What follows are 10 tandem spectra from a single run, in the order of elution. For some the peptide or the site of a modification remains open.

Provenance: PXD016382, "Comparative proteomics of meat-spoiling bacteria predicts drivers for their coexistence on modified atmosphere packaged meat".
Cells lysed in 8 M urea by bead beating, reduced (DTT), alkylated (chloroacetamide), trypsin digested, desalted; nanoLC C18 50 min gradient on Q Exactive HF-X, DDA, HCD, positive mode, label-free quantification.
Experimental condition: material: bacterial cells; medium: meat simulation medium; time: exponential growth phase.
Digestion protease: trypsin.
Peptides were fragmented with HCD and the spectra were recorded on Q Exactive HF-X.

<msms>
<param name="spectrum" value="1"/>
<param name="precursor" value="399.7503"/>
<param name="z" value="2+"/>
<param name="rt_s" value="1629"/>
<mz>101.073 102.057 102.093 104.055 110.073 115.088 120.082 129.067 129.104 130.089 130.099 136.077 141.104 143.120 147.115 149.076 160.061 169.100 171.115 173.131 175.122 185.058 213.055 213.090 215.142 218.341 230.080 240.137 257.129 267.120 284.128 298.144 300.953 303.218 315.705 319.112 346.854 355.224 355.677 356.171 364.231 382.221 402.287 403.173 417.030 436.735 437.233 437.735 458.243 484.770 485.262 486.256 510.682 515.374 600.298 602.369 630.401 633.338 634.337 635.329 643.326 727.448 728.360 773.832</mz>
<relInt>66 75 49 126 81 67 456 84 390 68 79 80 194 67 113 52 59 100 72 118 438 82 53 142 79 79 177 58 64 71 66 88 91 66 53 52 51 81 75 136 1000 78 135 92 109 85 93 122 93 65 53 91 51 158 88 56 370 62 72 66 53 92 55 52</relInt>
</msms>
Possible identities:
  APDLVKR 99%
Modified residues: none; Calculated monoisotopic mass: 797.4759 Da
Matched peaks: 141.104 [a(2)+] | 169.100 [b(2)+] | 175.122 [y(1)+] | 284.128 [b(3)+] | 303.218 [y(2)+] | 315.705 [y(5)++] | 355.224 [y(6)-H2O++] | 364.231 [y(6)++] | 402.287 [y(3)+] | 515.374 [y(4)+] | 630.401 [y(5)+]

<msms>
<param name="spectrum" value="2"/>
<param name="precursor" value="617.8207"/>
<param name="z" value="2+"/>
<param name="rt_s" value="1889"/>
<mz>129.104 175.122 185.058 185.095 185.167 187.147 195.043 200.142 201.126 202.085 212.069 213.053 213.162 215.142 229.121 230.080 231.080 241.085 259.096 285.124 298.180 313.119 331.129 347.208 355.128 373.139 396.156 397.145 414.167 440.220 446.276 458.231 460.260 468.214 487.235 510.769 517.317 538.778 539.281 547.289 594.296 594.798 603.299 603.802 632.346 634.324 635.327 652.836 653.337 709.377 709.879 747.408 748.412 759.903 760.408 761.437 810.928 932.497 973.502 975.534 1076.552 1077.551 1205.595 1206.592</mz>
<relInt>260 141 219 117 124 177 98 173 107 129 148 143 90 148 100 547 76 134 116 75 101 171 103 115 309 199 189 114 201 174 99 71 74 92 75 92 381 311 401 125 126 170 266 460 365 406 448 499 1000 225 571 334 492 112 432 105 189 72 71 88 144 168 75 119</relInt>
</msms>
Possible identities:
  EENIISSGGQAK as its M+2 isotope 90%
Modified residues: none; Calculated monoisotopic mass: 1231.6044 Da
Matched peaks: 129.104 [y(1)-H2O+] | 200.142 [y(2)-H2O+] | 201.126 [y(2)-NH3+] | 241.085 [b(2)-H2O+] | 259.096 [b(2)+] | 355.128 [b(3)-H2O+] | 373.139 [b(3)+] | 460.260 [y(5)+] | 468.214 [b(4)-H2O+] | 547.289 [y(6)+] | 634.324 [y(7)+] | 635.327 [y(7)+ isotope] | 747.408 [y(8)+] | 748.412 [y(8)+ isotope]

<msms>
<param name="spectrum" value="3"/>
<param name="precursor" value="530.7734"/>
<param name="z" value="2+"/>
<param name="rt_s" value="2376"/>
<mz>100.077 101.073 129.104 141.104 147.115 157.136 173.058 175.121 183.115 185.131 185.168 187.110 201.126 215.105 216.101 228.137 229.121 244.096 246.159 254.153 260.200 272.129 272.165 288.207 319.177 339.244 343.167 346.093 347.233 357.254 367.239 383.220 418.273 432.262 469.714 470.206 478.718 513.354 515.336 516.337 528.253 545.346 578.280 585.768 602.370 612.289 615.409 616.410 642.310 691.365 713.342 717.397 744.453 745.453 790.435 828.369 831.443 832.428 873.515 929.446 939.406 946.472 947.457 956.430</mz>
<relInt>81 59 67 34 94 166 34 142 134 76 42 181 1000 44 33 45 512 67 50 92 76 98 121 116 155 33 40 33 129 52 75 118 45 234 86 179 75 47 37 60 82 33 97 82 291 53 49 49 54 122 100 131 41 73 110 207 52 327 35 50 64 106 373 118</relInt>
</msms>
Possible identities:
  IDN[+0.9840]DGILGSR 98%
Modified residues: deamidation on N3; Calculated monoisotopic mass: 1059.5197 Da
Matched peaks: 173.058 [internal-DG] | 175.121 [y(1)+] | 201.126 [a(2)+] | 229.121 [b(2)+] | 319.177 [y(3)+] | 346.093 [internal-DN[+0.9840]D] | 432.262 [y(4)+] | 545.346 [y(5)+] | 602.370 [y(6)+] | 717.397 [y(7)+] | 832.428 [y(8)+] | 929.446 [y(9)-H2O+] | 947.457 [y(9)+]

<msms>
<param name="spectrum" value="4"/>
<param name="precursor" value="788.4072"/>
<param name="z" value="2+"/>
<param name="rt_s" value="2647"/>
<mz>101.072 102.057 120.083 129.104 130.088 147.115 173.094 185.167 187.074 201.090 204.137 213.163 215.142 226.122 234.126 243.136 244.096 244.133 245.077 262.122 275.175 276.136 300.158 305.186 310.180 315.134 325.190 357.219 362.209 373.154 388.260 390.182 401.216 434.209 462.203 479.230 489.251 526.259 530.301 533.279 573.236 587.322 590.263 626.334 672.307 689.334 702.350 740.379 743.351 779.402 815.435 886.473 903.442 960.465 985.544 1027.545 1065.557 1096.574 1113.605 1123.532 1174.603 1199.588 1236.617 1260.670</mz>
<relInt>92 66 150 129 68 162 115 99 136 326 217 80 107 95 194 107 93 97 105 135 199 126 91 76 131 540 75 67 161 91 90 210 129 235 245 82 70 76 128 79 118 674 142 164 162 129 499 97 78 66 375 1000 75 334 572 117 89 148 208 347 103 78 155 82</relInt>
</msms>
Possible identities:
  AENFQVAIDGPASAGK as its M+1 isotope 99%
Modified residues: none; Calculated monoisotopic mass: 1573.7736 Da
Matched peaks: 101.072 [imm. Q] | 102.057 [imm. E] | 120.083 [imm. F] | 129.104 [y(1)-H2O+] | 130.088 [y(1)-NH3+] | 147.115 [y(1)+] | 173.094 [a(2)+] | 201.090 [b(2)+] | 204.137 [y(2)+] | 226.122 [internal-GPA] | 234.126 [internal-NF-CO] | 244.096 [internal-EN] | 262.122 [internal-NF] | 275.175 [y(3)+] | 276.136 [internal-FQ] | 300.158 [internal-AID] | 315.134 [b(3)+] | 362.209 [y(4)+] | 390.182 [internal-NFQ] | 434.209 [a(4)+] | 462.203 [b(4)+] | 489.251 [internal-NFQV] | 530.301 [y(6)+] | 573.236 [b(5)-NH3+] | 587.322 [y(7)+] | 590.263 [b(5)+] | 672.307 [b(6)-NH3+] | 689.334 [b(6)+] | 702.350 [y(8)+] | 743.351 [b(7)-NH3+] | 815.435 [y(9)+] | 886.473 [y(10)+] | 985.544 [y(11)+] | 1096.574 [y(12)-NH3+] | 1113.605 [y(12)+] | 1260.670 [y(13)+]

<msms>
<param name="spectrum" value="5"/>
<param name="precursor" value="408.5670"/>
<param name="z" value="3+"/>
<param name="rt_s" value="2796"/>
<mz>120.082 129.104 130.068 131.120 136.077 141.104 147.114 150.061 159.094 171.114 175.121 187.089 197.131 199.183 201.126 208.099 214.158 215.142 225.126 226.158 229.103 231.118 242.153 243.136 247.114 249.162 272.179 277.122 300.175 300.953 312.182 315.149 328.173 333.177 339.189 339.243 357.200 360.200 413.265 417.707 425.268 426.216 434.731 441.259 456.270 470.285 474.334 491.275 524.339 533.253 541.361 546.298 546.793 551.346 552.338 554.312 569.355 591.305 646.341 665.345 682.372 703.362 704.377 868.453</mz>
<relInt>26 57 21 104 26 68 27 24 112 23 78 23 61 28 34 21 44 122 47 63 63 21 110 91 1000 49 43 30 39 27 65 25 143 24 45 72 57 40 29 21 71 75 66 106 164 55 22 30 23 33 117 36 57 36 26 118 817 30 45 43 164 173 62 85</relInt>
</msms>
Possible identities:
  LQIWQELHR as its M+1 isotope 99%
Modified residues: none; Calculated monoisotopic mass: 1221.6618 Da
Matched peaks: 159.094 [imm. W] | 175.121 [y(1)+] | 214.158 [a(2)+] | 225.126 [b(2)-NH3+] | 242.153 [b(2)+] | 312.182 [y(2)+] | 333.177 [y(5)-NH3++] | 425.268 [y(3)+] | 426.216 [y(6)-NH3++] | 434.731 [y(6)++] | 491.275 [y(7)++] | 546.298 [y(8)-H2O++] | 546.793 [y(8)-NH3++] | 554.312 [y(4)+] | 665.345 [y(5)-NH3+] | 682.372 [y(5)+] | 868.453 [y(6)+]

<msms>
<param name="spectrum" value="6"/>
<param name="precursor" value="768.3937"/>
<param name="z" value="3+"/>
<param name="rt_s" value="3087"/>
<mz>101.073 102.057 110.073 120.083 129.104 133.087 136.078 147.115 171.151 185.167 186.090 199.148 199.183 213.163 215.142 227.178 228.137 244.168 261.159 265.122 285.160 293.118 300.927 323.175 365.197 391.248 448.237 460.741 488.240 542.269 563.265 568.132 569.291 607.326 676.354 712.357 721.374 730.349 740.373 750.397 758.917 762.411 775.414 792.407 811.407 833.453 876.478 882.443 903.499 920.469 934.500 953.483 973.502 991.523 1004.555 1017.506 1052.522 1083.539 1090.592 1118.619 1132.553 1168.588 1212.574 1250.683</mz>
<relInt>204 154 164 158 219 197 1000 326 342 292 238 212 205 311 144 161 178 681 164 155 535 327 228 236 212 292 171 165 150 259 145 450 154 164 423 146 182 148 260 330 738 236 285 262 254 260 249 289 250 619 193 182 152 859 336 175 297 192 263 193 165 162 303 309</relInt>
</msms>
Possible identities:
  INHIENAQYEVGTAEELFPK as its M+1 isotope 99%
Modified residues: none; Calculated monoisotopic mass: 2301.1277 Da
Matched peaks: 101.073 [imm. Q] | 102.057 [imm. E] | 110.073 [imm. H] | 120.083 [imm. F] | 129.104 [y(1)-H2O+] | 136.078 [imm. Y] | 147.115 [y(1)+] | 228.137 [b(2)+] | 244.168 [y(2)+] | 365.197 [b(3)+] | 460.741 [b(8)++] | 542.269 [b(9)++] | 607.326 [b(5)+] | 721.374 [b(6)+] | 762.411 [y(6)+] | 792.407 [b(7)+] | 833.453 [y(7)+] | 920.469 [b(8)+] | 934.500 [y(8)+] | 973.502 [y(9)-H2O+] | 991.523 [y(9)+] | 1083.539 [b(9)+] | 1090.592 [y(10)+] | 1212.574 [b(10)+]

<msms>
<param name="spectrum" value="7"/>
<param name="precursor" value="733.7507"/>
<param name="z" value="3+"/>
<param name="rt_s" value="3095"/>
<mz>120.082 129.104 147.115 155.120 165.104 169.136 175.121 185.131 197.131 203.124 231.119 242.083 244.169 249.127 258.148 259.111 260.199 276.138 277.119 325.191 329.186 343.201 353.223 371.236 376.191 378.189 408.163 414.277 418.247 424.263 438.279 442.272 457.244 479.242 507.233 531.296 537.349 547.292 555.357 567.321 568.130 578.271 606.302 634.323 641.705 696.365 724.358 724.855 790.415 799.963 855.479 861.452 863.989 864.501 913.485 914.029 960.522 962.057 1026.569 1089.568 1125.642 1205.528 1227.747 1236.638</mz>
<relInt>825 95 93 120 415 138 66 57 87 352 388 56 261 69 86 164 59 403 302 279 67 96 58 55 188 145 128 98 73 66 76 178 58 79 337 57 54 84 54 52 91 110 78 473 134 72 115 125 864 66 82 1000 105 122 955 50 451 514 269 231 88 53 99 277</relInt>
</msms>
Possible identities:
  FQPVQIEEPSKEATIQILK as its M+1 isotope 75%
Matched peaks: 120.082 [imm. F] | 129.104 [y(1)-H2O+] | 147.115 [y(1)+] | 259.111 [b(2)-NH3+] | 260.199 [y(2)+] | 276.138 [b(2)+] | 325.191 [internal-QPV] | 329.186 [internal-KEA] | 343.201 [internal-TIQ] | 438.279 [internal-PVQI] | 567.321 [internal-PVQIE] | 641.705 [y(17)+++] | 696.365 [internal-PVQIEE] | 799.963 [y(14)++] | 855.479 [y(15)-NH3++] | 863.989 [y(15)++] | 913.485 [b(16)++] | 962.057 [y(17)++] | 1026.569 [b(18)++] | 1227.747 [y(11)+]

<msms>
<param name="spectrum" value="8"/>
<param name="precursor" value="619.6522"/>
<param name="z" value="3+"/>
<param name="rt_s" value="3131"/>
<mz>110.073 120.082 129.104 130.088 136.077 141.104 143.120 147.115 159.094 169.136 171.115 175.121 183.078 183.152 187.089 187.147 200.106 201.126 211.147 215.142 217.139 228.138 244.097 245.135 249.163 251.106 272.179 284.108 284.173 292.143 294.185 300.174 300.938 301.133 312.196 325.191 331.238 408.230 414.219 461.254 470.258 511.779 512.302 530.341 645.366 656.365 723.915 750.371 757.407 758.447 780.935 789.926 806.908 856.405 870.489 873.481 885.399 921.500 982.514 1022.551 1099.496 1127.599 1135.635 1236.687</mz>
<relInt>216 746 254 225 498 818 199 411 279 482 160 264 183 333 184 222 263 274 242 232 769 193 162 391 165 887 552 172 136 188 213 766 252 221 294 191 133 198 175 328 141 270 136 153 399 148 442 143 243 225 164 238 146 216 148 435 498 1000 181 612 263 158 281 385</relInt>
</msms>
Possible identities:
  DYGPHPFAVDLN[+0.9840]QAAIK 85%
Modified residues: deamidation on N12; Calculated monoisotopic mass: 1855.9105 Da
Matched peaks: 110.073 [imm. H] | 120.082 [imm. F] | 129.104 [y(1)-H2O+] | 130.088 [y(1)-NH3+] | 136.077 [imm. Y] | 147.115 [y(1)+] | 251.106 [a(2)+] | 292.143 [internal-GPH] | 331.238 [y(3)+] | 530.341 [y(5)+] | 645.366 [y(6)+] | 758.447 [y(7)+] | 789.926 [y(15)++] | 873.481 [y(8)+] | 885.399 [b(8)+] | 1099.496 [b(10)+]

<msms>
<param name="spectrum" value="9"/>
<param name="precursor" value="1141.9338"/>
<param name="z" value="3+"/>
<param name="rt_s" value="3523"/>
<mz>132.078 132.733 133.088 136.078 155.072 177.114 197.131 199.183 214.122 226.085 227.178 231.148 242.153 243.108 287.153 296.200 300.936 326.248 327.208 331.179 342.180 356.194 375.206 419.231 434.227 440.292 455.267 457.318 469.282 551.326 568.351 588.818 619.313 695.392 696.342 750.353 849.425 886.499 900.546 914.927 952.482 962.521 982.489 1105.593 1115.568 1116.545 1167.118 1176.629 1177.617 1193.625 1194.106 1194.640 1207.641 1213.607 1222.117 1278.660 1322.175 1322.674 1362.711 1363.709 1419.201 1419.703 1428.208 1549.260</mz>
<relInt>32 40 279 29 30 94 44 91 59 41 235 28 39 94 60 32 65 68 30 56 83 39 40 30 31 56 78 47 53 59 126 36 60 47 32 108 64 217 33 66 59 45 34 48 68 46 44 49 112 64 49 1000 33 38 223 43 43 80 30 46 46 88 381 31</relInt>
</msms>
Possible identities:
  QLLEIFRPTQYIVNQTDGSQQLVMNATDAK as its M+2 isotope 35%
  QLLEIFRPTQYIVN[+0.9840]QTDGSQQLVMNATDAK as its M+1 isotope 15%
The extra dalton could be deamidation or an isotope peak.
Matched peaks (top candidate): 136.078 [imm. Y] | 242.153 [b(2)+] | 434.227 [y(4)+] | 619.313 [y(6)+] | 695.392 [b(11)++] | 750.353 [y(7)+] | 849.425 [y(8)+] | 900.546 [b(7)+] | 962.521 [y(9)+] | 1222.117 [b(21)-NH3++] | 1278.660 [b(22)-NH3++] | 1362.711 [y(13)+] | 1363.709 [y(13)+ isotope]

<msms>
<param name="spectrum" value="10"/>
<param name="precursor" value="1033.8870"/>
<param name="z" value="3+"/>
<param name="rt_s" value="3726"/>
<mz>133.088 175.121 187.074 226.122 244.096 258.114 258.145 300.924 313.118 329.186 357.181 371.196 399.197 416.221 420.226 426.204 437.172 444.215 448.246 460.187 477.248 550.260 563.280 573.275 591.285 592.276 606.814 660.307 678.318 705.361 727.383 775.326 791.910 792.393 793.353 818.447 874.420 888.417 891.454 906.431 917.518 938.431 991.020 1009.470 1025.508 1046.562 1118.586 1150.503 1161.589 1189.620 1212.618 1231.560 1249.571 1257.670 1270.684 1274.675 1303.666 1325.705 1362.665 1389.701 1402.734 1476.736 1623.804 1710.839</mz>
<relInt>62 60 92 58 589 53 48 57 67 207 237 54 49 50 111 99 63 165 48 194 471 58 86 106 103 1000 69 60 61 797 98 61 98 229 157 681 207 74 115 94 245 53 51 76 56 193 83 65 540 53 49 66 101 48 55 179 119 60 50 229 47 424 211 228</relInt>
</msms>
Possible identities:
  RDLDQVM[+15.9949]PQLIQELVNANLVSAADAETK as its M+2 isotope 90%
Modified residues: oxidation on M7; Calculated monoisotopic mass: 3096.5761 Da
Matched peaks: 448.246 [y(4)+] | 563.280 [y(5)+] | 606.814 [b(10)++] | 727.383 [b(6)+] | 791.910 [b(13)++] | 874.420 [b(7)+] | 891.454 [y(9)+] | 1118.586 [y(11)+] | 1189.620 [y(12)+] | 1212.618 [b(10)+] | 1303.666 [y(13)+] | 1325.705 [b(11)+] | 1402.734 [y(14)+]